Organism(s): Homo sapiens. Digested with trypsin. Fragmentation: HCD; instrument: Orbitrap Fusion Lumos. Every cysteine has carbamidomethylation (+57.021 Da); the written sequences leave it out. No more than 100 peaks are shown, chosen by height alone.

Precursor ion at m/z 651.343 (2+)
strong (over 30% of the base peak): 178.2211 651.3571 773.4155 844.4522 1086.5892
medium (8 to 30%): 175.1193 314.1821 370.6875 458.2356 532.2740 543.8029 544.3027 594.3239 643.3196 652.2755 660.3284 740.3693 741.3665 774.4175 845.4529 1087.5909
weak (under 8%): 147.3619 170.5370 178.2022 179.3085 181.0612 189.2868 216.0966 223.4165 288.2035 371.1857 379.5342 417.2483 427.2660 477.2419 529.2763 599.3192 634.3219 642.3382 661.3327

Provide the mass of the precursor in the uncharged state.
Applying (m/z − 1.00728) × 2 yields 1300.671 Da.

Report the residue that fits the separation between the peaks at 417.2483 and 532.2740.
The spacing comes out at 115.0257. That corresponds to aspartate (D), residue mass 115.0269.

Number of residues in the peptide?
Length: 10 residues.

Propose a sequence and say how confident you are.
SQK[GG]AIQDEIR - high, 99%

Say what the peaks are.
[(175.1193, "y1+ +R"), (288.2035, "y2+ +I"), (417.2483, "y3+ +E"), (532.2740, "y4+ +D"), (660.3284, "y5+ +Q"), (773.4155, "y6+ +I"), (844.4522, "y7+ +A"), (1086.5892, "y8+ +K[GG]"), (543.8029, "y8++"), (216.0966, "b2+ +SQ"), (458.2356, "b3+ +K[GG]"), (529.2763, "b4+ +A"), (599.3192, "y9-NH3++"), (642.3382, "parent-H2O++"), (314.1821, "int. K[GG]A"), (427.2660, "int. K[GG]AI"), (544.3027, "y8++ isotope"), (661.3327, "y5+ isotope"), (774.4175, "y6+ isotope"), (845.4529, "y7+ isotope"), (1087.5909, "y8+ isotope")]

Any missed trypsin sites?
None were missed.

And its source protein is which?
Mitotic spindle assembly checkpoint protein MAD2A (MAD2L1, Q13257), residues 120 to 129.

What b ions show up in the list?
b2, b3 and b4.